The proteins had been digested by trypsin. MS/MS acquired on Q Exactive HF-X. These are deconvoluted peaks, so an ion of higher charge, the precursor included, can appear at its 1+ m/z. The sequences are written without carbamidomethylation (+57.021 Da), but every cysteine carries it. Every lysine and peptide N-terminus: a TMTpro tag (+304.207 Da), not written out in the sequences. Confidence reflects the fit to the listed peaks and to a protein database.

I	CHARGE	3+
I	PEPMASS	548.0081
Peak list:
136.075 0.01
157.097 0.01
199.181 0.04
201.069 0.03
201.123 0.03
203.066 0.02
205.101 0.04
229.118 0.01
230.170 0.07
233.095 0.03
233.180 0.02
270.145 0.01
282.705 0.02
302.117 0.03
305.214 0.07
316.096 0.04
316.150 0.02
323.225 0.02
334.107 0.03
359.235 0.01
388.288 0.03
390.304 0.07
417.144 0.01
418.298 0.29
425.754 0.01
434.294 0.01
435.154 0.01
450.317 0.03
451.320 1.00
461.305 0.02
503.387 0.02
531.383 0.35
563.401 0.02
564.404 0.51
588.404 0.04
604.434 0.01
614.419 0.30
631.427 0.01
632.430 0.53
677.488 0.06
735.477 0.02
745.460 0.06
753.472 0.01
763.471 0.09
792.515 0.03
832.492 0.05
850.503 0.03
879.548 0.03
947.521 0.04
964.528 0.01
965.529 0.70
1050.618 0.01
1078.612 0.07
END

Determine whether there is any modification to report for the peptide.
No, none.

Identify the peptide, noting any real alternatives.
IITMSDLIK (very high)

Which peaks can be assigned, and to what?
{"y1": 451.320, "b6": 965.529, "b3": 632.430, "y2": 564.404, "b2": 531.383, "b3-H2O": 614.419, "b1": 418.298, "b4": 763.471, "a1": 390.304, "intact tag": 305.214, "b7": 1078.612, "b4-H2O": 745.460, "y3": 677.488, "b5-H2O": 832.492, "int(TM-CO)": 205.101, "b6-H2O": 947.521, "int(MSD-H2O)": 316.096, "int(DL-CO)": 201.123, "int(MSD)": 334.107, "b5": 850.503, "int(TM)": 233.095, "y4": 792.515, "y5": 879.548, "int(SD)": 203.066, "int(SDL)": 316.150, "y2++": 282.705, "a2": 503.387, "a4": 735.477, "int(TMSD)": 435.154, "a3": 604.434, "a7": 1050.618, "int(DL)": 229.118, "y1-NH3": 434.294}

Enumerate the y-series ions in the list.
y1, y2, y3, y4 and y5.

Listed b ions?
b1, b2, b3, b4, b5, b6 and b7.